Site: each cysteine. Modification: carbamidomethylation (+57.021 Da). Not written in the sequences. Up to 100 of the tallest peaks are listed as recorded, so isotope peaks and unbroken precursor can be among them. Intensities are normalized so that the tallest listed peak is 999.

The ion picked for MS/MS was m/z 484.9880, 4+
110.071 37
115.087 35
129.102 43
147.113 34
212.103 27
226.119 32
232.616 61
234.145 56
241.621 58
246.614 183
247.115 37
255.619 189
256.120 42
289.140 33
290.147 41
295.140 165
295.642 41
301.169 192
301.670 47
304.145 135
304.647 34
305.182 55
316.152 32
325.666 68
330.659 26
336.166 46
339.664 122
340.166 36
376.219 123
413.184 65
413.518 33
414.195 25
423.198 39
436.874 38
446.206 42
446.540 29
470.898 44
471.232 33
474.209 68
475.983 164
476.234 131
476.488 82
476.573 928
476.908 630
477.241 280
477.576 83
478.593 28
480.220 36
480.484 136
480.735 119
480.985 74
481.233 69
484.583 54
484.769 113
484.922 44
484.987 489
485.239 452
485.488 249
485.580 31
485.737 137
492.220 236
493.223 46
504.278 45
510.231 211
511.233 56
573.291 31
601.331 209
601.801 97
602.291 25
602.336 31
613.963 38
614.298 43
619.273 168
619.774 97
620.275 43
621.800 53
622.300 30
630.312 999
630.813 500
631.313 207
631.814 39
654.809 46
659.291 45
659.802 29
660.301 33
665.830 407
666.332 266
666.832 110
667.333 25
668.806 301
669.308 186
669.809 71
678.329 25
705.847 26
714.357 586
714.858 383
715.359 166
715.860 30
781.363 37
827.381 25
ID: PTHSSPAGGCREVPQAASK - 99%
Chemical formula: C79H129N27O28S
Theoretical neutral mass: 1935.9221 Da
Precursor mass error: +0.4 ppm
Cleavages seen: 15 of 18
Measured neutral mass: 1935.923 Da
Order not fixed by the main ion series: T2-H3, C10-E12
Annotated peaks: y12^2+ = 630.31; y14^3+ = 476.57; y14^3+ iso1 = 476.91; y14^2+ = 714.36; y12^2+ iso1 = 630.81; p^4+ = 484.99; p^4+ iso1 = 485.24; y13^2+ = 665.83; y14^2+ iso1 = 714.86; b13^2+ = 668.81; y14^3+ iso2 = 477.24; y13^2+ iso1 = 666.33; p^4+ iso2 = 485.49; b5-H2O = 492.22; b5 = 510.23; y6 = 601.33; y12^2+ iso2 = 631.31; y6^2+ = 301.17; b5^2+ = 255.62; b13^2+ iso1 = 669.31; b5-H2O^2+ = 246.61; b12^2+ = 619.27; y14^2+ iso2 = 715.36; b6-H2O^2+ = 295.14; p^4+ iso3 = 485.74; p-H2O^4+ = 480.48; b6^2+ = 304.15; y4 = 376.22; b7^2+ = 339.66; p-NH3^4+ = 480.74; y13^2+ iso2 = 666.83; y11^2+ = 601.80; b12^2+ iso1 = 619.77; y14^3+ iso3 = 477.58; p-NH3^4+ iso1 = 480.99; b13^2+ iso2 = 669.81; p-NH3^4+ iso2 = 481.23; b12^3+ = 413.18; y2 = 234.15; b5 iso1 = 511.23; y3 = 305.18; y12-NH3^2+ = 621.80; y6^2+ iso1 = 301.67; b5-H2O iso1 = 493.22; b3 = 336.17; y5 = 504.28; y1-H2O = 129.10; b12^2+ iso2 = 620.28; y18^3+ iso1 = 614.30; b5^2+ iso1 = 256.12; b13^3+ = 446.21; b6-H2O^2+ iso1 = 295.64; b4 = 423.20; y12^2+ iso3 = 631.81; y18^3+ = 613.96; H immonium = 110.07; b5-H2O^2+ iso1 = 247.12; b15^2+ = 781.36; b7^2+ iso1 = 340.17; y1 = 147.11; b6^2+ iso1 = 304.65; b13-H2O^2+ iso1 = 660.30; b12^3+ iso1 = 413.52; internal-PQ = 226.12; y10^2+ = 573.29; y6 iso1 = 602.34; y12-NH3^2+ iso1 = 622.30; y14^2+ iso3 = 715.86; b13^3+ iso1 = 446.54; b13-H2O^2+ = 659.80; b4^2+ = 212.10; b7-H2O^2+ = 330.66; y14-NH3^2+ = 705.85; y13^2+ iso3 = 667.33

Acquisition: Experimental condition: run type: standard. Ion dissociation was performed by HCD. No biological sample was used; the peptides were synthesised.